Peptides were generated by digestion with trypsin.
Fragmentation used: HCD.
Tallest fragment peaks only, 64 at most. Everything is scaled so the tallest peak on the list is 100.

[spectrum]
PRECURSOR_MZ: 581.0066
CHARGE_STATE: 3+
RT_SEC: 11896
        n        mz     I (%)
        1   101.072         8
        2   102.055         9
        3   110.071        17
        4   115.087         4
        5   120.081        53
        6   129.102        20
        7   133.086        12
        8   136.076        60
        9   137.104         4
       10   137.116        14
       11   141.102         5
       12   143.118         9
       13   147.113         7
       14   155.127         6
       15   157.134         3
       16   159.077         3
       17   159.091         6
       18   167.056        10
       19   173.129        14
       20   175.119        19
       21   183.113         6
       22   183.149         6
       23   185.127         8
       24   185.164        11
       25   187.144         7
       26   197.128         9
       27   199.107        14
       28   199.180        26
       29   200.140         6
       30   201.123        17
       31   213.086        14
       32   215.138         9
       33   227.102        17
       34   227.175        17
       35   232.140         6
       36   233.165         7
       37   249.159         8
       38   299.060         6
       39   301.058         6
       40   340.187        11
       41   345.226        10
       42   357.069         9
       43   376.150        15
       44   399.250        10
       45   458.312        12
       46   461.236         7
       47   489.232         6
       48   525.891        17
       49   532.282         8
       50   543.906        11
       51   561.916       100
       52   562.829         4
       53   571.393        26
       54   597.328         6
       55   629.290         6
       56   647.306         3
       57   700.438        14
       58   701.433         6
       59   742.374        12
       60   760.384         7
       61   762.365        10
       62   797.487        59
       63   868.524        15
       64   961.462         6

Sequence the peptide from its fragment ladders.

The neutral mass is 1739.998 Da for the 3+ precursor at m/z 581.0066.

Series: y; read from: C-terminus; start: water plus a proton (19.018):
y1 175.119: +156.101 = R
y2 232.140: +57.021 = G
y3 345.226: +113.086 = L/I
y4 458.312: +113.086 = L/I
y5 571.393: +113.081 = L/I
y6 700.438: +129.045 = E
y7 797.487: +97.049 = P
y8 868.524: +71.037 = A
From the final y ion to the whole peptide (MH+): 872.48 = a stretch of undetermined residues

The b ladder begins at 1.007 (a proton) and is read from the N-terminus:
b2 227.175: +226.168 = possibly L/I + L/I
b(n) 597.328: +370.153 = a stretch of undetermined residues
b(n) 760.384: +163.056 = Y

Given the precursor mass, the b ion at 760.384 and the y ion at 868.524 break bonds that are 113.10 apart: L/I

Combined: <gap 226.168><gap 370.153>YLAPELLLGR. These steps give only the mass of each gap. Read L as L or I.

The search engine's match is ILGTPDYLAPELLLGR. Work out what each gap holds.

226.168: IL, 226.168 by calculation
370.153: GTPD, 370.149 by calculation
The whole peptide comes to 1739.982 Da, against 1739.998 measured.

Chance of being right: 99%
Ions assigned: 102.055 [immonium E], 136.076 [immonium Y], 175.119 [y1], 199.180 [a2], 227.175 [b2], 232.140 [y2], 340.187 [int PEL], 345.226 [y3], 376.150 [int PDY], 399.250 [y7++], 458.312 [y4], 489.232 [int PDYL], 571.393 [y5], 597.328 [b6], 700.438 [y6], 742.374 [b7-H2O], 760.384 [b7], 797.487 [y7], 868.524 [y8]